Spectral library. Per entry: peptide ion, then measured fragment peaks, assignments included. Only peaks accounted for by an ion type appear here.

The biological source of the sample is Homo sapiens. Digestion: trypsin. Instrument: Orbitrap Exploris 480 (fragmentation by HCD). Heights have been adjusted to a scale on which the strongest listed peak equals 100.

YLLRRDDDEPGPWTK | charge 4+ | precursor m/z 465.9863
127.087 5 int(PG-CO)
129.102 19 y1-H2O
130.086 6 y1-NH3
136.075 52 Imm-Y
147.113 13 y1
155.081 7 int(PG)
159.092 6 Imm-W
230.150 4 y2-H2O
248.160 17 y2
249.159 12 a2
256.145 9 int(PW-CO)
266.150 22 y4++
277.155 3 b2
284.138 13 int(PW)
288.134 3 int(WT)
343.185 9 y6++
349.845 3 b8+++
385.187 4 int(PWT)
409.237 7 b6++
434.238 15 y3
513.287 2 y4-H2O
515.258 8 b8-H2O++
515.755 10 b8-NH3++
524.263 100 b8++
531.292 22 y4
579.779 8 b9-H2O++
588.314 13 y5
588.784 76 b9++
637.312 3 b10++
656.817 4 b11-H2O++
657.315 6 b11-NH3++
665.820 17 b11++
685.367 3 y6
How sure: confident

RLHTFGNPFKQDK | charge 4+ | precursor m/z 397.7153
120.081 76 Imm-F
129.103 100 y1-H2O
130.087 21 y1-NH3
147.113 20 y1
204.129 28 b3++
242.200 7 a2
254.654 12 b4++
270.193 13 b2
319.180 9 b5-H2O++
347.690 10 b6-H2O++
356.698 13 b6++
372.190 18 y3-H2O
373.174 19 y3-NH3
381.715 11 y6++
390.197 10 y3
393.213 12 p-H2O++++
393.465 7 p-H2O++++ iso1
404.714 34 b7-H2O++
407.252 26 b3
413.720 50 b7++
430.218 7 y7-NH3++
500.279 5 y4-H2O
501.287 6 int(PFKQ)
508.300 8 b4
518.295 22 y4
665.362 9 y5
712.394 8 b6
762.424 14 y6
826.439 12 b7
How sure: confident

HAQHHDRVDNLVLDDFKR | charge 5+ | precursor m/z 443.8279
120.081 100 Imm-F
129.114 5 Imm-R
158.092 5 y1-NH3
175.119 35 y1
209.103 14 b2
217.131 5 y3-NH3++
225.644 67 y3++
275.125 7 int(HH)
283.160 8 y4++
303.214 27 y2
319.150 11 b3-H2O
337.157 5 b3
366.170 11 b9+++
366.506 12 b9+++ iso1
388.207 5 y6-H2O++
397.213 8 y6++
404.183 25 b10+++
441.882 14 b11+++
446.223 6 a4
450.284 15 y3
474.222 6 b4
548.752 9 b9++
565.314 12 y4
581.306 5 y14+++
605.776 68 b10++
662.317 46 b11++
680.332 25 y5
711.855 11 b12++
793.417 21 y6
How sure: confident

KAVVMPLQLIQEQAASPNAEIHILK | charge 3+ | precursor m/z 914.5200
129.103 36 y1-H2O
130.087 6 y1-NH3
147.113 15 y1
199.181 7 int(LI-CO)
200.103 7 int(QA)
200.139 7 b2
212.103 7 int(PN)
223.156 6 int(IH-CO)
227.175 5 int(LI)
230.114 6 int(AAS)
240.099 12 int(QE-H2O)
242.151 13 int(LQ)
251.151 12 int(IH)
258.109 21 int(QE)
260.198 12 y2
270.181 5 int(AVV)
281.198 5 b3-H2O
299.208 15 b3
313.688 5 b6++
339.203 29 int(PLQ)
355.234 9 int(LQL)
364.234 6 int(IHI)
368.156 8 int(QEQ-H2O)
373.280 8 y3
386.168 13 int(QEQ)
398.277 27 b4
412.183 6 int(PNAE)
434.260 16 b8++
452.287 22 int(PLQL)
470.243 5 int(MPLQ)
490.802 17 b9++
501.323 7 a5
510.341 33 y4
517.803 26 y9++
525.267 5 int(PNAEI)
529.317 60 b5
547.345 6 b10++
561.320 9 y10++
565.372 15 int(PLQLI)
611.371 5 b11++
623.426 15 y5
662.326 16 int(PNAEIH)
675.895 9 b12++
693.431 12 int(PLQLIQ)
739.453 16 b7
752.474 9 y6
823.499 15 y7
867.514 45 b8
980.598 65 b9
1034.601 100 y9
1093.682 53 b10
1107.120 6 y20++
1121.633 63 y10
1192.671 62 y11
1221.740 17 b11
1263.706 44 y12
1350.783 13 b12
1374.739 15 y13-NH3
1391.770 12 y13
1520.808 19 y14
1631.849 11 y15-NH3
1648.868 11 y15
1761.962 5 y16
How sure: confident

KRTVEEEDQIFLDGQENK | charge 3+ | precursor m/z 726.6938
120.081 44 Imm-F
129.102 78 y1-H2O
130.087 20 y1-NH3
147.113 28 y1
173.129 15 int(TV-CO)
186.088 8 int(GQ)
201.124 12 int(TV)
216.099 9 int(DQ-CO)
244.093 14 int(DQ)
261.158 24 y2
390.198 9 y3
436.727 13 b7++
485.238 13 b8-H2O++
485.732 6 b8-NH3++
494.241 34 b8++
501.237 7 y4-NH3
549.268 10 b9-H2O++
549.760 12 b9-NH3++
558.275 47 b9++
575.280 40 y5
614.808 13 b10++
688.346 9 b11++
690.307 65 y6
709.325 9 y12-H2O++
743.407 13 b6
786.367 7 y7-NH3
803.387 62 y7
872.449 8 b7
873.446 9 b7 iso1
932.447 8 y8-H2O
950.455 100 y8
969.465 18 b8-H2O
987.466 38 b8
1063.543 19 y9
1115.533 44 b9
1228.620 15 b10
How sure: confident